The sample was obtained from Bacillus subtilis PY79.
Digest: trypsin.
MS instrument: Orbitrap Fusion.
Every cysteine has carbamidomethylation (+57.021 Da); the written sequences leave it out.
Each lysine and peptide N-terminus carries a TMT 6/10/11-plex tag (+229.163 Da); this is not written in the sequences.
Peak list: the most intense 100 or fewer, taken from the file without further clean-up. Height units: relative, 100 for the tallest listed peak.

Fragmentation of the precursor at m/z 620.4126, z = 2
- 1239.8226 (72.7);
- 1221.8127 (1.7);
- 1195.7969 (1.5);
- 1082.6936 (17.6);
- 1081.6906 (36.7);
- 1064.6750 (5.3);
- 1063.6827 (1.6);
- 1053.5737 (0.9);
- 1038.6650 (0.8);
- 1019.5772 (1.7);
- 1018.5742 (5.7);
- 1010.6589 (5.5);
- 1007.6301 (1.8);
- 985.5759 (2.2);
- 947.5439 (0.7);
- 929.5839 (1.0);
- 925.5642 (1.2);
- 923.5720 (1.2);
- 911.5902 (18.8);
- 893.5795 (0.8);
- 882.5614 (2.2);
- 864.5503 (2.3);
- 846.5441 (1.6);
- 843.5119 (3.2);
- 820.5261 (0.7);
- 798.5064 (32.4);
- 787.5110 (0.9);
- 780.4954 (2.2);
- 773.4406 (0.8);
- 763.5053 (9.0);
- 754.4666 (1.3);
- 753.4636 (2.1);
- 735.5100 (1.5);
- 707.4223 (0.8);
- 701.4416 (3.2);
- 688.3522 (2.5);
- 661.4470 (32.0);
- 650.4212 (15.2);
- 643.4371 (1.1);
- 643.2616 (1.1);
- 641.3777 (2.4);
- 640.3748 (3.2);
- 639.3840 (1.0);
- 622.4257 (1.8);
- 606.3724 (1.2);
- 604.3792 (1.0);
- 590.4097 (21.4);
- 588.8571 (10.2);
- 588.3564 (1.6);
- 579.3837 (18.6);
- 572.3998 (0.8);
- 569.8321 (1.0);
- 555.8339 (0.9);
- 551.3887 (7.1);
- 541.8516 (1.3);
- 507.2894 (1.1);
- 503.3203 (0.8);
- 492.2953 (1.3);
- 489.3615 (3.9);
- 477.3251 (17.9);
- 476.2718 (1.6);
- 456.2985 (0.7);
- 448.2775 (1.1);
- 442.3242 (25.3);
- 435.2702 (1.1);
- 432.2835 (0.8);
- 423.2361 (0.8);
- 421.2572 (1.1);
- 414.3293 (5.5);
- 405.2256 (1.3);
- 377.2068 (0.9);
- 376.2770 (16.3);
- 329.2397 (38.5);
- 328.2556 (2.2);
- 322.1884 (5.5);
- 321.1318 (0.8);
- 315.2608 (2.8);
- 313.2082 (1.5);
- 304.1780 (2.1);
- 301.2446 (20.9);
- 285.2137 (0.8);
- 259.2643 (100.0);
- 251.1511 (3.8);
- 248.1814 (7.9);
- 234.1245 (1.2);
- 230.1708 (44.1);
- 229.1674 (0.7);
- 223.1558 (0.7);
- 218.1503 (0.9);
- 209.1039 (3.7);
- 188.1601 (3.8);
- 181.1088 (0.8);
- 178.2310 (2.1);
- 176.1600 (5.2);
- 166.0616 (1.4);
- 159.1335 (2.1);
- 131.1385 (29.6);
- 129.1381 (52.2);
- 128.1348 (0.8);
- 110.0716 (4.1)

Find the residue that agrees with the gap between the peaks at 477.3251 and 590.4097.
It works out to 113.0846, which fits leucine or isoleucine (L/I) (residue mass 113.0841).

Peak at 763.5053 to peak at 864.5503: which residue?
The spacing of 101.0450 matches threonine (T), whose residue mass is 101.0477.

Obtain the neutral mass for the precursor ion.
1238.811 Da. Working: subtract the proton mass 1.00728 from the m/z, then multiply by 2.

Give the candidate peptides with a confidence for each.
{"VIHALTK": "99%"}

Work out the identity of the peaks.
immonium H at 110.07 | reporter at 128.13 | reporter at 129.14 | reporter at 131.14 | internal-HA-CO at 181.11 | internal-HA at 209.10 | internal-IH-CO at 223.16 | tag ion at 230.17 | internal-IH at 251.15 | a(1) at 301.24 | internal-IHA at 322.19 | b(1) at 329.24 | y(1) at 376.28 | a(2) at 414.33 | internal-HALT at 423.24 | internal-IHAL at 435.27 | b(2) at 442.32 | y(6)²⁺ at 456.30 | y(2) at 477.33 | a(3) at 551.39 | y(3)-H2O at 572.40 | b(3) at 579.38 | y(3) at 590.41 | a(4) at 622.43 | y(4)-H2O at 643.44 | b(4) at 650.42 | y(4) at 661.45 | a(5) at 735.51 | b(5) at 763.51 | y(5)-H2O at 780.50 | y(5) at 798.51 | b(6)-H2O at 846.54 | b(6) at 864.55 | y(6)-H2O at 893.58 | y(6) at 911.59 | parent at 1239.82

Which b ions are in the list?
b1, b2, b3, b4, b5 and b6.

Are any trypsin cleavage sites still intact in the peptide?
The peptide contains none.

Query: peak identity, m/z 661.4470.
m/z 661.4470 is assigned as y(4), that is, the last 4 residues (ALTK), charge 1+.